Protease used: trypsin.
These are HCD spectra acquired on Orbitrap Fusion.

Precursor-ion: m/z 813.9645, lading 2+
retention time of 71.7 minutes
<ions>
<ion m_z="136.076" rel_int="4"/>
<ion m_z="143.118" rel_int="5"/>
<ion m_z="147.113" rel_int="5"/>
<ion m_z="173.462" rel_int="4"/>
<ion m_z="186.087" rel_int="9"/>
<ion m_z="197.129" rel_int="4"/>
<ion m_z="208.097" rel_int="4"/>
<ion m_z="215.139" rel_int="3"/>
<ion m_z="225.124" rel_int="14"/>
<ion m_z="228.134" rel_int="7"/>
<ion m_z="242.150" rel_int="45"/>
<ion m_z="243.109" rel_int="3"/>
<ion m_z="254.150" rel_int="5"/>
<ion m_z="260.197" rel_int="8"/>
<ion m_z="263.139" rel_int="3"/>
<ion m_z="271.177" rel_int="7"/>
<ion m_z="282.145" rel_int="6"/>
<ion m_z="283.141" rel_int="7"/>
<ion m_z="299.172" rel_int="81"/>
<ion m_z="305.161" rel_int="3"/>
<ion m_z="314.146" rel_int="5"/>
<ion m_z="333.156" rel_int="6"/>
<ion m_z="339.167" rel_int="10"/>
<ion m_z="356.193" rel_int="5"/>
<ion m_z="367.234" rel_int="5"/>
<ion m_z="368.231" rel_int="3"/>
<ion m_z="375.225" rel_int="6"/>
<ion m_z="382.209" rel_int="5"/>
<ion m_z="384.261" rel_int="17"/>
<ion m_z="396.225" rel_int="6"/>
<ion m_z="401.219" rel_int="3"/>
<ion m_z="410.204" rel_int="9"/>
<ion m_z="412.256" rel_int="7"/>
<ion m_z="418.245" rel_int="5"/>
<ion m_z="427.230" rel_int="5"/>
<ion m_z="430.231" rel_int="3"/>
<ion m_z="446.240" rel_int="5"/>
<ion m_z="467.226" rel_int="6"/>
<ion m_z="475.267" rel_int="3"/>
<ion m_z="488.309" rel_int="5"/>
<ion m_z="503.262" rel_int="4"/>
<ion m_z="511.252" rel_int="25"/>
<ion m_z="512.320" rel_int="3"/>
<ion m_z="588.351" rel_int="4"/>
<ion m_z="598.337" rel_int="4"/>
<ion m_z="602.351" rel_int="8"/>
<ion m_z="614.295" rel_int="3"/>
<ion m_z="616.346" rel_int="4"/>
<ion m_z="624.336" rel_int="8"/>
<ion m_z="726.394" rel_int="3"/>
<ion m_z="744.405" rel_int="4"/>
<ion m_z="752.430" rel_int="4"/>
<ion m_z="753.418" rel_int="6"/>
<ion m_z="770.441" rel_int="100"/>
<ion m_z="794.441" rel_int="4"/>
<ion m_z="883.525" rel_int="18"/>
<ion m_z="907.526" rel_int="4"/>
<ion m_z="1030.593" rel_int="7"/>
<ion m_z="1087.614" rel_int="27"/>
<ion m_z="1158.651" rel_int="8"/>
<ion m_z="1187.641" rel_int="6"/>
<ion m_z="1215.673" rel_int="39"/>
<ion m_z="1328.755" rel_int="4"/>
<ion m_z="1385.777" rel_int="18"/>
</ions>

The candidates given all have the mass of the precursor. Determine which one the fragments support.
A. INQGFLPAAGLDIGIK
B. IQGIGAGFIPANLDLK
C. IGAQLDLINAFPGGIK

B fits best. A count of matched b and y ions gives 4 for A, 17 for B and 4 for C.

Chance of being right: 99%
Assignments:
- 147.113: y1
- 186.087: internal QG
- 225.124: b2-NH3
- 228.134: internal NL
- 242.150: b2
- 260.197: y2
- 271.177: a3
- 282.145: b3-NH3
- 283.141: internal PAN
- 299.172: b3
- 333.156: internal GAGF
- 356.193: internal QGIG
- 375.225: y3
- 384.261: a4
- 396.225: internal IPAN
- 412.256: b4
- 488.309: y4
- 511.252: internal PANLD
- 602.351: y5
- 624.336: internal PANLDL
- 726.394: b8-H2O
- 744.405: b8
- 752.430: y7-H2O
- 753.418: y7-NH3
- 770.441: y7
- 883.525: y8
- 1030.593: y9
- 1087.614: y10
- 1158.651: y11
- 1215.673: y12
- 1328.755: y13
- 1385.777: y14